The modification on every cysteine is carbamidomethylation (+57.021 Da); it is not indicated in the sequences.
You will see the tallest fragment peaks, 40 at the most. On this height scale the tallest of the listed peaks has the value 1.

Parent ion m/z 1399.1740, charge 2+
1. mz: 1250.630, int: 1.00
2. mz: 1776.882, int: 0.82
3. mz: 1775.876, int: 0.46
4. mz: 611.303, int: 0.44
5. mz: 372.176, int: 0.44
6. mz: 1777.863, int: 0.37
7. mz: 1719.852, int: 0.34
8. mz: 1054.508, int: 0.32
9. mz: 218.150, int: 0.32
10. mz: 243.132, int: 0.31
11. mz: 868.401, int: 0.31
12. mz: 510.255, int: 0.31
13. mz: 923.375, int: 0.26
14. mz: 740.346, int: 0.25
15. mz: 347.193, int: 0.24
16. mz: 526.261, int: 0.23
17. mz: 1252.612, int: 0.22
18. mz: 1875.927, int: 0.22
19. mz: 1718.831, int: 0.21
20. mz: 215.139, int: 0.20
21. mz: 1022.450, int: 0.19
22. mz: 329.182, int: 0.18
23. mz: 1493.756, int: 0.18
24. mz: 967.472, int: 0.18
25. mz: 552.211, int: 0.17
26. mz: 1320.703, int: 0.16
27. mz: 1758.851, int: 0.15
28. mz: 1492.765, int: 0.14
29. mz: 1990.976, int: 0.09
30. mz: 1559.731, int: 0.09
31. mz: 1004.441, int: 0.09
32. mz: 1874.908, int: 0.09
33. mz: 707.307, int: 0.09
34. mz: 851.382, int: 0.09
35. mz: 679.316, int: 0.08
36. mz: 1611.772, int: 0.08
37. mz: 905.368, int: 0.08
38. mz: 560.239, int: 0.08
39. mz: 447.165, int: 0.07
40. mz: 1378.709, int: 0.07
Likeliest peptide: LEEMGFTDVGPENKPVSVQETYEAK
Reliability: 99%
Molecular formula: C122H189N29O44S
Monoisotopic mass: 2796.3164 Da
Mass error: +6.1 ppm
Intensity explained: 76%
Bond coverage: 17 of 24
From protein: Septin-10 (SEPTIN10, Q9P0V9)
Location: 327-351
Peak labels: 1250.630 (y11); 1776.882 (y16 M+1); 1775.876 (y16); 611.303 (y5); 372.176 (b3); 1054.508 (y9); 218.150 (y2); 243.132 (b2); 868.401 (y7); 510.255 (y4); 923.375 (b8); 740.346 (y6); 347.193 (y3); 215.139 (a2); 1022.450 (b9); 329.182 (y3-H2O); 1493.756 (y13 M+1); 967.472 (y8); 1758.851 (y16-NH3); 1492.765 (y13); 1004.441 (b9-H2O); 707.307 (b6); 851.382 (y7-NH3); 679.316 (a6); 905.368 (b8-H2O); 560.239 (b5); 1378.709 (y12)

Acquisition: The sample was obtained from Homo sapiens. Sample conditions: material: cell line; strain: CAOV3. The protein sample was treated with trypsin for digestion. Fragmentation method: HCD.